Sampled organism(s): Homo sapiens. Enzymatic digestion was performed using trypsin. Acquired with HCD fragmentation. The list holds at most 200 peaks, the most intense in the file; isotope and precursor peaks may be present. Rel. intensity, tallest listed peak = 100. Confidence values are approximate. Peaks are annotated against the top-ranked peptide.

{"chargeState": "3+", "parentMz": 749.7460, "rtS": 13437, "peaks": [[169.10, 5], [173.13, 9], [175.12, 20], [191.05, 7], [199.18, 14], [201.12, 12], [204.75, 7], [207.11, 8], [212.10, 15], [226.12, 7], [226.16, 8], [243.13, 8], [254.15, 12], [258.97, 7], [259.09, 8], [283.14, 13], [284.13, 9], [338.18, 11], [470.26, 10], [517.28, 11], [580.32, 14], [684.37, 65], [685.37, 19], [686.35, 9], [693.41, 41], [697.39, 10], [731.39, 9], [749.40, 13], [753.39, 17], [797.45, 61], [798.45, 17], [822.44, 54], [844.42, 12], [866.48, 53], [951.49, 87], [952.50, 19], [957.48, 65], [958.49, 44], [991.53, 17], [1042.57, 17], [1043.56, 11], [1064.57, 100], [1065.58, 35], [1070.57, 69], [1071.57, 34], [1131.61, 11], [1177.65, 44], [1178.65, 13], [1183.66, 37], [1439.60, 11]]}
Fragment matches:
ion	m/z
y(1) +R	175.12
y(2) +Y	338.18
y(4) +NK	580.32
y(5) +L	693.41
y(6) +E	822.44
y(7) +E	951.49
y(8) +L	1064.57
y(9) +L	1177.65
b(6)	684.37
b(7) +L	797.45
b(8) +C[Carbamidomethyl]	957.48
b(9) +L	1070.57
b(10) +L	1183.66
a(9)	1042.57
internal LE	243.13
internal EE	259.09
b(6) M+1	685.37
b(7) M+1	798.45
y(7) M+1	952.50
b(8) M+1	958.49
y(8) M+1	1065.58
b(9) M+1	1071.57
y(9) M+1	1178.65
What it could be:
- IRDDIALC[Carbamidomethyl]LLLEELNKYR, probability 0.99
Elemental formula: C99H167N27O30S | Theoretical neutral mass: 2246.2093 Da | Precursor mass error: +3.1 ppm | Bond coverage: 11 of 17 | Taxon: Homo sapiens | Measured neutral mass: 2246.216 Da